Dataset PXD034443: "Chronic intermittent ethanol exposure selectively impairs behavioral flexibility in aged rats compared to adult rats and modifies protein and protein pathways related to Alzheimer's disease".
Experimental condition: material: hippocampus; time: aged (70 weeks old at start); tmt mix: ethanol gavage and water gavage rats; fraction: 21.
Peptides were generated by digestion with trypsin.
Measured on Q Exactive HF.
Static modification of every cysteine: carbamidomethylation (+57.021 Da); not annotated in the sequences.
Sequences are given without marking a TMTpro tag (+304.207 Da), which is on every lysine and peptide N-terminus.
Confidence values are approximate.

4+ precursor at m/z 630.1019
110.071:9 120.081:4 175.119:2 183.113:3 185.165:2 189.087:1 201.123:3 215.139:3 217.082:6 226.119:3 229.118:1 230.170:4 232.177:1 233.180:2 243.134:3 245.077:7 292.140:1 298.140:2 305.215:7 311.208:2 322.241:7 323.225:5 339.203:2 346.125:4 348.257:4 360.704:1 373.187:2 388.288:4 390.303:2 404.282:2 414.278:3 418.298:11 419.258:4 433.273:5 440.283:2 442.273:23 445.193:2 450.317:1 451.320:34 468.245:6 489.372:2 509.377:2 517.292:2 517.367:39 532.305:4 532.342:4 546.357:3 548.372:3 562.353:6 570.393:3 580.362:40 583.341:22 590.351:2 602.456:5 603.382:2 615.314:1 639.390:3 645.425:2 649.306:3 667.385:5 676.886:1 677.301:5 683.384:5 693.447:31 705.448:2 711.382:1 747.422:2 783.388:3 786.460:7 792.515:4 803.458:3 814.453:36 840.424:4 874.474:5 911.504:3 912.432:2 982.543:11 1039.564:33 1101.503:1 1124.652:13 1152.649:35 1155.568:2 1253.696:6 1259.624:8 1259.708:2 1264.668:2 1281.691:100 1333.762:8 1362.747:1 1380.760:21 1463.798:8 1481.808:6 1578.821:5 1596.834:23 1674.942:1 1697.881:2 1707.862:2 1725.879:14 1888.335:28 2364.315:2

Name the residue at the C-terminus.
Lysine, K.

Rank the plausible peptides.
HPQFPAGLEVTDEVLEK
Confidence: 0.99

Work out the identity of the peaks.
ion	m/z
immonium H	110.071
immonium F	120.081
internal VT-H2O	183.113
internal TD-CO	189.087
internal VT	201.123
internal LE-CO	215.139
internal TD	217.082
internal PQ	226.119
internal EV	229.118
internal LE	243.134
internal DE	245.077
whole tag	305.215
internal PAGL	339.203
internal TDE	346.125
internal PQF	373.187
a1	414.278
b1	442.273
internal EVTD	445.193
y1	451.320
internal PAGLE	468.245
y2-H2O	562.353
y2	580.362
a3	639.390
b3	667.385
y3	693.447
a4	786.460
y4	792.515
b4	814.453
b5	911.504
b6	982.543
b7	1039.564
a8	1124.652
b8	1152.649
a9	1253.696
b9-NH3	1264.668
b9	1281.691
b10-H2O	1362.747
b10	1380.760
b11-H2O	1463.798
b11	1481.808
b12-H2O	1578.821
b12	1596.834
a13	1697.881
b13-H2O	1707.862
b13	1725.879

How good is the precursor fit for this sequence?
Error +0.5 ppm vs. calculated m/z 630.1016.

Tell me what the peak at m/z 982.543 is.
m/z 982.543 is labelled b6, which refers to the first 6 residues (HPQFPA), charge 1+.

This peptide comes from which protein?
Huntingtin-interacting protein 1-related protein (Hip1r, Q99PW9), residues 159 to 175; number of other genes with the same peptide: 1.